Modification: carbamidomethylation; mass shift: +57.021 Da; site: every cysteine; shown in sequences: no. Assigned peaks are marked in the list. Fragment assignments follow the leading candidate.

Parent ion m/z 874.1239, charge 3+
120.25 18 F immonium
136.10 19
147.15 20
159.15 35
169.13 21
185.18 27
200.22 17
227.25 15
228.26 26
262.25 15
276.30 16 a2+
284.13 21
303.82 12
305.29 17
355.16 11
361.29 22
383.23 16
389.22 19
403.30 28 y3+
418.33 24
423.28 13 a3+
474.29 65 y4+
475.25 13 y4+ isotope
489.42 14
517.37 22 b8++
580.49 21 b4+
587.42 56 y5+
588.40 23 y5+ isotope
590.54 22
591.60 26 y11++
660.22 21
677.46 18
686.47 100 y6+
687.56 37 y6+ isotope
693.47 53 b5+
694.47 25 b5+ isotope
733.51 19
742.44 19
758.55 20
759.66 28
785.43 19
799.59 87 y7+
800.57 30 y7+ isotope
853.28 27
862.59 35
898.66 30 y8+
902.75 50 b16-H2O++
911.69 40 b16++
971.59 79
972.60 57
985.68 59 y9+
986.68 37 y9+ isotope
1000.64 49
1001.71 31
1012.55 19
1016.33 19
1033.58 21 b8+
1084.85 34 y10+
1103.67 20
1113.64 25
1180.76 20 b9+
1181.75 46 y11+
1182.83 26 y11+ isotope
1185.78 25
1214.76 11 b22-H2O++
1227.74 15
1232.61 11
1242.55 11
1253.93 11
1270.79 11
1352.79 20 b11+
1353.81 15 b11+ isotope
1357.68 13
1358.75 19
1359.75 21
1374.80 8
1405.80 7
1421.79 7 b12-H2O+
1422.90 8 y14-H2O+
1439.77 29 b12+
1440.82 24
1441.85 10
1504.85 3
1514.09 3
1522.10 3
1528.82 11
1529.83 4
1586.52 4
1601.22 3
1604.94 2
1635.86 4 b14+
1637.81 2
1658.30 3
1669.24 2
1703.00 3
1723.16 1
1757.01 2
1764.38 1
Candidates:
* FRFELPENFGDSPVSVIVLANNR, 0.99
Formula: C119H182N32O35
Precursor mass error: +2.0 ppm
Backbone bonds with an ion: 14 of 22
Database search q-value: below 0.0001
Measured neutral mass: 2619.350 Da
Order taken from the database: F1-E4, P6-N8, G10-D11, N21-R23

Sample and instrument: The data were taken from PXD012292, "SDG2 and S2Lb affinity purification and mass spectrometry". Sample from Arabidopsis thaliana. The sample: material: seedlings; time: 10 days old. The protein sample was treated with trypsin for digestion. The mass spectrometer used for acquisition was Orbitrap Fusion. MS2 resolution: low (0.5 m/z tolerance).